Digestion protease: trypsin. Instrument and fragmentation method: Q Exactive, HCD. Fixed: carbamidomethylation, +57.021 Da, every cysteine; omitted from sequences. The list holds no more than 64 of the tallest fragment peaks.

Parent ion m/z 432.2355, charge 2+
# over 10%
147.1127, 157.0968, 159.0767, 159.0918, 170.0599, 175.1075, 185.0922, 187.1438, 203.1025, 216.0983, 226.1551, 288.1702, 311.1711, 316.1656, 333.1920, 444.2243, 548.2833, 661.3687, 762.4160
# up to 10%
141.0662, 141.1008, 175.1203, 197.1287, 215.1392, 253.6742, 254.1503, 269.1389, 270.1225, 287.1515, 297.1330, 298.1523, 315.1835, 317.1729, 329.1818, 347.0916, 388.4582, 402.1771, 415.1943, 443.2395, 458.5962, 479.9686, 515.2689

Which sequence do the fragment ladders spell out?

Since the precursor at m/z 432.2355 has charge 2+, its neutral mass is 862.456 Da.

y ladder (C-terminus first), start = water + proton (19.018):
y1 147.1127: +128.0949 = K
y2 333.1920: +186.0793 = W
y4 548.2833: +215.0913 = perhaps N + T, or Q + S (order unknown)
y5 661.3687: +113.0854 = L/I
y6 762.4160: +101.0473 = T
The gap from the last y ion to the whole peptide (MH+) is 101.05, which corresponds to T

These singly charged ions give only part of the sequence: TTL(215.0913 Da)WK. L stands for leucine or isoleucine, which have the same mass.

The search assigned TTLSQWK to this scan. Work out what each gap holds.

215.0913: SQ, 215.091 by calculation
Calculated mass 862.455 Da; observed 862.456 Da.

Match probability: 0.98
Fragment matches:
y1 147.1127
W immonium 159.0918
a2 175.1075
b2-18 185.0922
int. TL-28 187.1438
int. TL-18 197.1287
b2 203.1025
int. TL 215.1392
int. SQ 216.0983
int. LSQ-18 311.1711
y2-18 315.1835
y2-17 316.1656
int. LSQ 329.1818
y2 333.1920
int. SQW 402.1771
y3-18 443.2395
y3-17 444.2243
y4 548.2833
y5 661.3687
y6 762.4160